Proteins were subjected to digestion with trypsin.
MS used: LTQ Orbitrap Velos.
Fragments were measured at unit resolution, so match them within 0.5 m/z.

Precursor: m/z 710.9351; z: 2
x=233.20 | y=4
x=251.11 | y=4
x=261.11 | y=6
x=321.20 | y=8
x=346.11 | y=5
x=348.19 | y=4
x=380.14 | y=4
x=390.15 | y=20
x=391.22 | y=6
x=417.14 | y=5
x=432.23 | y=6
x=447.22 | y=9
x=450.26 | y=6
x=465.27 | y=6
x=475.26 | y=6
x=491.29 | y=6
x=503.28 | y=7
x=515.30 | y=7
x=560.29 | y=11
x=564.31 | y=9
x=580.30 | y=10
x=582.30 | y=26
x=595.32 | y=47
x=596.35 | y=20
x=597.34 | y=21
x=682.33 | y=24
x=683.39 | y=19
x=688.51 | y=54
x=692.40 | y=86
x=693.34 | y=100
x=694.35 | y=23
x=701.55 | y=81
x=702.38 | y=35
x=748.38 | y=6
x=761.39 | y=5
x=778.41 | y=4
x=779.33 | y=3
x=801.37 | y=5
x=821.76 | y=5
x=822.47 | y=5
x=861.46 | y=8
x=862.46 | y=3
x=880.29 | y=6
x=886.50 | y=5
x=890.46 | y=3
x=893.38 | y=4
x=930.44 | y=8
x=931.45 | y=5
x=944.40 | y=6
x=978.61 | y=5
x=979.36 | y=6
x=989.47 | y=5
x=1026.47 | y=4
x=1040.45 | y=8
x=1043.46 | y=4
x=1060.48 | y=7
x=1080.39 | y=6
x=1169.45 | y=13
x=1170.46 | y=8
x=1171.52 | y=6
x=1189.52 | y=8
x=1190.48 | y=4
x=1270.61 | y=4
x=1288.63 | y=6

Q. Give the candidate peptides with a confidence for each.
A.
  K(+4.03)VEAQLQELQVK(+4.03) (99%)

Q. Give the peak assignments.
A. 233.20 y2-NH3, 432.23 b4, 491.29 y4, 560.29 b5, 595.32 y10²⁺, 701.55 prec-H2O²⁺, 748.38 y6, 801.37 b7, 861.46 y7, 862.46 y7 M+1, 930.44 b8, 931.45 b8 M+1, 989.47 y8, 1026.47 b9-NH3, 1060.48 y9, 1189.52 y10, 1190.48 y10 M+1, 1288.63 y11

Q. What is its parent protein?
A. Myosin-9 (MYH9, P35579), residues 1249 to 1260.

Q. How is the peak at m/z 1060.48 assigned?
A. Identity of m/z 1060.48: y9 - the last 9 residues (AQLQELQVK), charge 1+.

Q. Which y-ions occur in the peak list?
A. y4, y6, y7, y8, y9, y10 and y11.